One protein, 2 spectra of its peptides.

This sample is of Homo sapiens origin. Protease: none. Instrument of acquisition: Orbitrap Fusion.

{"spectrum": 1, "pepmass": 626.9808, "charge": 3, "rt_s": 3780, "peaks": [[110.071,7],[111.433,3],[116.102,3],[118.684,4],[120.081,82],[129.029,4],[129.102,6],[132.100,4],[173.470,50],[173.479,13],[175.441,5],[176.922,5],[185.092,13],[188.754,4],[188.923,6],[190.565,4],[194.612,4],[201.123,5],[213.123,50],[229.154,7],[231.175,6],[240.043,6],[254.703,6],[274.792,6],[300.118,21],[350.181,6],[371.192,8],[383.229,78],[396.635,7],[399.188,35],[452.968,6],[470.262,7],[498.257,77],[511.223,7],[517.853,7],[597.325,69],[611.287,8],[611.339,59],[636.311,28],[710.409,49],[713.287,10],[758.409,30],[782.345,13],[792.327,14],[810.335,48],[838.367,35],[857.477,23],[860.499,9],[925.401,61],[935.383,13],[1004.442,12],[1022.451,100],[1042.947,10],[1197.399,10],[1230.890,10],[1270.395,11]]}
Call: VPSDVVIFPSSDSQAHPP, 0.99
Labelled peaks:
- 110.071: imm(H)
- 120.081: imm(F)
- 185.092: internal-PS
- 213.123: y2
- 300.118: internal-PSD
- 350.181: y3
- 371.192: a4
- 399.188: b4
- 470.262: a5
- 498.257: b5
- 597.325: b6
- 611.339: internal-PSDVVI
- 636.311: y6
- 710.409: b7
- 838.367: y8
- 857.477: b8
- 925.401: y9
- 1004.442: y10-H2O
- 1022.451: y10

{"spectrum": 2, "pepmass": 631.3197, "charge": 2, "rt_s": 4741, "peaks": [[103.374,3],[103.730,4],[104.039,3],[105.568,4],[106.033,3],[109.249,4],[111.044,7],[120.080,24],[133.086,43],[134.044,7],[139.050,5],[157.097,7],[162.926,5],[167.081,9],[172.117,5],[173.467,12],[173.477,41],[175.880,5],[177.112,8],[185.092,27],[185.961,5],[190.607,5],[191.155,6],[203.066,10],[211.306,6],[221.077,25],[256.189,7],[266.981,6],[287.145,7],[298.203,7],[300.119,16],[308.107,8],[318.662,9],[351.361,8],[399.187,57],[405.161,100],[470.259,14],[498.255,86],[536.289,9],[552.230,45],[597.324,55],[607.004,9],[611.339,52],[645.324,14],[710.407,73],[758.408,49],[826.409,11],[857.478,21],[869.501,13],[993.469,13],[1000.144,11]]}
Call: VPSDVVIFPSSD, 0.99
Labelled peaks:
- 120.080: imm(F)
- 134.044: y1
- 157.097: internal-PS-CO
- 167.081: internal-PS-H2O
- 185.092: internal-PS
- 203.066: y2-H2O
- 221.077: y2
- 300.119: internal-PSD
- 308.107: y3
- 399.187: b4
- 405.161: y4
- 470.259: a5
- 498.255: b5
- 552.230: y5
- 597.324: b6
- 611.339: internal-PSDVVI
- 710.407: b7
- 857.478: b8

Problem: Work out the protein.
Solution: Lysosomal alpha-mannosidase (MAN2B1, O00754).

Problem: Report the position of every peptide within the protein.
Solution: VPSDVVIFPSSD (545-556), VPSDVVIFPSSDSQAHPP (545-562).

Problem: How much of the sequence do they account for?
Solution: Coverage by residue: 18 of 1011 (2%).